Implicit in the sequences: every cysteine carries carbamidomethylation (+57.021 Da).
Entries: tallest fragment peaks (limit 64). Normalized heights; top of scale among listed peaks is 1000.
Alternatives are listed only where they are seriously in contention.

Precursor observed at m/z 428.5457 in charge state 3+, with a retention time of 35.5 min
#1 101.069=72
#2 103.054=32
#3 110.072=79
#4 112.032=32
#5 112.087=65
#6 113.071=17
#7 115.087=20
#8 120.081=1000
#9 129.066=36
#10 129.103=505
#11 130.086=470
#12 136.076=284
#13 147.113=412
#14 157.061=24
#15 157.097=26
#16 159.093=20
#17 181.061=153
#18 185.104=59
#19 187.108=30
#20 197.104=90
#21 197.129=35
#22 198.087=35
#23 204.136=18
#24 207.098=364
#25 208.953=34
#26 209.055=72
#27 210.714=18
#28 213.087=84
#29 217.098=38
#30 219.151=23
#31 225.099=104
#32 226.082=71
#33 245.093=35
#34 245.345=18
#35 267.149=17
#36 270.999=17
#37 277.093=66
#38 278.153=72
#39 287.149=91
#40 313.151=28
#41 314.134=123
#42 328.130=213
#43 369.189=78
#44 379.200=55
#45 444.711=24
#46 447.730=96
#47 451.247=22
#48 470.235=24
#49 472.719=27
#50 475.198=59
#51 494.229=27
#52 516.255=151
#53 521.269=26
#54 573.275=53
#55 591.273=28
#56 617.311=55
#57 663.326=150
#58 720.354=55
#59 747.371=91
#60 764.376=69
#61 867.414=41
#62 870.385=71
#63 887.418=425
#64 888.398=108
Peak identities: 147.113 y(1) | 278.153 y(2) | 379.200 y(3) | 494.229 y(4) | 591.273 y(5) | 747.371 y(6) | 447.730 y(7)²⁺ | 521.269 y(8)²⁺ | 129.103 y(1)-H2O | 130.086 y(1)-NH3 | 573.275 y(5)-H2O | 225.099 b(2)-H2O | 226.082 b(2)-NH3 | 887.418 b(7)-H2O | 888.398 b(7)-NH3 | 444.711 b(7)-NH3²⁺ | 101.069 a(1) | 213.087 internal PD | 314.134 internal PDT | 369.189 internal RPD | 451.247 internal FFR | 470.235 internal RPDT | 516.255 internal FRPD | 112.087 Imm-R-NH3 | 120.081 Imm-F
Ranked matches:
  QNFFRPDTMK (99%)
Molecular formula: C57H86N16O16S
Mass error: +1.9 ppm
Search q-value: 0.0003

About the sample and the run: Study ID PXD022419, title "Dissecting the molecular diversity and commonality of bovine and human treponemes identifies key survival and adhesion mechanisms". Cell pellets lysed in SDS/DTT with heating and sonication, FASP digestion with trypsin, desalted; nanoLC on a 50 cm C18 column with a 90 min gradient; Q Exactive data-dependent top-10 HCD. The sample: organism: Treponema pedis; material: cell pellet. The peptides come from proteins digested with trypsin. MS/MS acquired on Q Exactive.